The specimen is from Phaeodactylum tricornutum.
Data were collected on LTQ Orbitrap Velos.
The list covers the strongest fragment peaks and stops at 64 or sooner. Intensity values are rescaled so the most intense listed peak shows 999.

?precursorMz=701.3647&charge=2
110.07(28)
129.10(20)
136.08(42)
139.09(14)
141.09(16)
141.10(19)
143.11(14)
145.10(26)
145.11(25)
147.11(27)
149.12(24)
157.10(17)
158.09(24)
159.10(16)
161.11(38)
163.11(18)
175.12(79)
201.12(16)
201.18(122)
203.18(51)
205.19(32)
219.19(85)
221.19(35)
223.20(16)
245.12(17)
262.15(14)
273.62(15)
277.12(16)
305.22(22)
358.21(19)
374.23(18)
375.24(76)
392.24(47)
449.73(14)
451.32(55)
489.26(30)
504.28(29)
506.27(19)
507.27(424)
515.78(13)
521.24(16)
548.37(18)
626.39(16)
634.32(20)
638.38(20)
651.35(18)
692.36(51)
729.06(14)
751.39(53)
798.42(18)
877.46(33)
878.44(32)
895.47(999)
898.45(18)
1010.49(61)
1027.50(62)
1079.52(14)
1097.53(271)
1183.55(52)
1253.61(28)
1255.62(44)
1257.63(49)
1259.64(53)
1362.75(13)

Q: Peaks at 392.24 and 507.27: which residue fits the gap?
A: The spacing of 115.03 matches aspartate (D), whose residue mass is 115.03.

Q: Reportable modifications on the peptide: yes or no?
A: Yes. Modification(s): an iTRAQ 8-plex tag on the N-terminus.

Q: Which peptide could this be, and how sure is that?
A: {"(itraq8)-SDPFFELSR": "99%"}

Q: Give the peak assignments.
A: y7 895.47, b2 507.27, y1 175.12, y3 375.24, b6 1027.50, y8 1010.49, b4 751.39, p-H2O²⁺ 692.36, b1 392.24, y7-H2O 877.46, y7-NH3 878.44, b2-H2O 489.26, y4 504.28, y1-NH3 158.09, intact tag 305.22, y5-NH3 634.32, y3-NH3 358.21, b5 898.45, y5 651.35, y6 798.42, y2-NH3 245.12, internal PFFE 521.24, internal LS 201.12, internal FE 277.12, y2 262.15

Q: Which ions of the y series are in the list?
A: y1, y2, y3, y4, y5, y6, y7 and y8.

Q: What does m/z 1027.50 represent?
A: The peak at m/z 1027.50 is the ion b6, which here means the first 6 residues (SDPFFE), charge 1+.